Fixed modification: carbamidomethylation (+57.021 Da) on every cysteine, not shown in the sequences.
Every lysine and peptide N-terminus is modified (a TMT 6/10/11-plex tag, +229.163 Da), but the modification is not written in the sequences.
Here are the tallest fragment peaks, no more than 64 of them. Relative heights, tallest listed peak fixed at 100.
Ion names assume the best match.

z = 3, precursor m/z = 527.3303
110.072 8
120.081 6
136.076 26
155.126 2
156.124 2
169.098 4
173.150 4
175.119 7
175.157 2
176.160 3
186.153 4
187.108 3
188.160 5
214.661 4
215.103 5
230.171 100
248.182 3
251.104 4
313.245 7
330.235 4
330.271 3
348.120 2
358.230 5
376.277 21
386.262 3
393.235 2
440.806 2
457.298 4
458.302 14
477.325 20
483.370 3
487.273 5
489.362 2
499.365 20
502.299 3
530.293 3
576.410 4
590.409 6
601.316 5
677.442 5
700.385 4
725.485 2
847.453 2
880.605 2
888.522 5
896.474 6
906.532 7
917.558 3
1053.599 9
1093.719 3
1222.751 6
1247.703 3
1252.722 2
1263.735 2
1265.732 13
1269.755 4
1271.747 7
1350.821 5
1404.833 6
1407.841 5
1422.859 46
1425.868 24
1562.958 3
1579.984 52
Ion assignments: y1 = 376.277; y3 = 880.605; y3^2 = 440.806; y5 = 1093.719; y6 = 1222.751; b1 = 358.230; b2 = 487.273; b3 = 601.316; b4 = 700.385; b5 = 847.453; a1 = 330.235; precursor = 1579.984; imm. F = 120.081; whole tag = 230.171
Possible identities:
1. QENVFKK, 90%
Formula: C64[13C]12H125N14[15N]3O18
Theoretical neutral mass: 1578.9702 Da
Share of listed intensity explained: 39%
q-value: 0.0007
Protein: Agrin (AGRN, O00468)
Residues whose order the peaks leave open: none

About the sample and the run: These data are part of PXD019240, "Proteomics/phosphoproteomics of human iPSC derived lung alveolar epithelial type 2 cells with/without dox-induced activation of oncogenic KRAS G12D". Sample source (organism): Homo sapiens. Conditions of this sample: strain: iPSC line with NKX2-1 GFP and SFTPC tdTomato reporters; material: iPSC-derived alveolar epithelial type 2 cells; genotype: doxycycline-inducible KRAS G12D in AAVS1; extract: whole proteome; tmt mix: doxycycline vs vehicle. Digested with trypsin. Note that the instrument was Q Exactive HF-X. These are deconvoluted peaks, so an ion of higher charge, the precursor included, can appear at its 1+ m/z.